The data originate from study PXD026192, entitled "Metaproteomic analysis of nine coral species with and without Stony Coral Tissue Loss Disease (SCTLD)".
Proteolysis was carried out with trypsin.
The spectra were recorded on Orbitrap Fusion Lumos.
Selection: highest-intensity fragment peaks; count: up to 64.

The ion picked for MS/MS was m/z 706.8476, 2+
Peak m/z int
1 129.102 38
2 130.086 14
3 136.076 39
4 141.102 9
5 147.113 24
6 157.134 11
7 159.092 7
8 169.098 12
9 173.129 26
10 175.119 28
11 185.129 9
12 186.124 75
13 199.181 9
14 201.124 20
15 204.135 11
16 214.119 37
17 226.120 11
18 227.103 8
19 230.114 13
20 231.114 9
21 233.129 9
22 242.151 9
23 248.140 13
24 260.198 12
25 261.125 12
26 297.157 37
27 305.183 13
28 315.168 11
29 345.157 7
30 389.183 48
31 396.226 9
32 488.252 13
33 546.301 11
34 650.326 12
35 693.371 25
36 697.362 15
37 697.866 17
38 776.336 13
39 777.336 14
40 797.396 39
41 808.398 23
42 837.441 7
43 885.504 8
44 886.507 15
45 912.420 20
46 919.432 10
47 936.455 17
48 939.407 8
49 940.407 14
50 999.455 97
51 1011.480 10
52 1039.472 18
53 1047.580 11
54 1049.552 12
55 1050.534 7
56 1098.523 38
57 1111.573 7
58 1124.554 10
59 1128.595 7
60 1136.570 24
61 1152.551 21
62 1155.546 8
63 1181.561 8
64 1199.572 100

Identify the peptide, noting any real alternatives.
{"NVTVSN[Deamidated]FTTSWR": "99%"}

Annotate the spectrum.
159.092 [W immonium]; 173.129 [int VT-CO]; 175.119 [y1]; 186.124 [a2]; 201.124 [int VT]; 214.119 [b2]; 297.157 [b3-H2O]; 315.168 [b3]; 396.226 [b4-H2O]; 650.326 [y5]; 797.396 [y6]; 912.420 [y7]; 999.455 [y8]; 1098.523 [y9]; 1181.561 [y10-H2O]; 1199.572 [y10]